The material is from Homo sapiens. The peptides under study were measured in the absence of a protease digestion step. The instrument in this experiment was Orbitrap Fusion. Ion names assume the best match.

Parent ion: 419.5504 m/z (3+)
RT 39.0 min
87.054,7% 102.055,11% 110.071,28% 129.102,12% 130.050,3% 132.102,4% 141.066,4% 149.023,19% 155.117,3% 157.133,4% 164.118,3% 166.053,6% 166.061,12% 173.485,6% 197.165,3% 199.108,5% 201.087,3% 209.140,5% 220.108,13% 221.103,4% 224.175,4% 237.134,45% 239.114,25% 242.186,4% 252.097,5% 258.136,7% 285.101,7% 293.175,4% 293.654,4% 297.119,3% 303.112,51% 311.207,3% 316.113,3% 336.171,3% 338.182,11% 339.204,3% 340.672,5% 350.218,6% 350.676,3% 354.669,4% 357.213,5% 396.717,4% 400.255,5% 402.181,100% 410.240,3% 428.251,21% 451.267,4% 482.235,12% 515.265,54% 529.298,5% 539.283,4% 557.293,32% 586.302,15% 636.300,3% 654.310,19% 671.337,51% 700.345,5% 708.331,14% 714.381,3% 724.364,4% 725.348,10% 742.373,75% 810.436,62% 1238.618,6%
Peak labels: 166.053 is y1; 303.112 is y2; 402.181 is y3; 515.265 is y4; 258.136 is y4^2; 586.302 is y5; 293.654 is y5^2; 700.345 is y6; 350.676 is y6^2; 242.186 is b2; 357.213 is b3; 428.251 is b4; 557.293 is b5; 671.337 is b6; 336.171 is b6^2; 742.373 is b7; 239.114 is y2-64; 285.101 is y2-18; 338.182 is y3-64; 451.267 is y4-64; 224.175 is b2-18; 339.204 is b3-18; 410.240 is b4-18; 539.283 is b5-18; 654.310 is b6-17; 724.364 is b7-18; 725.348 is b7-17; 400.255 is a4; 529.298 is a5; 714.381 is a7; 201.087 is internal-AE; 209.140 is internal-VH-28; 237.134 is internal-VH; 316.113 is internal-DAE; 350.218 is internal-IVH; 87.054 is immonium N; 102.055 is immonium E; 110.071 is immonium H
Assignment: KLDAENAIVHM(+15.99) [firm, 99%]
Mods: oxidation on M11
Elemental formula: C53H89N15O18S
Explained intensity: 75%
Source protein: Nucleolysin TIAR (TIAL1, Q01085)
Neutral mass: 1255.629 Da
Order taken from the database: K1-L2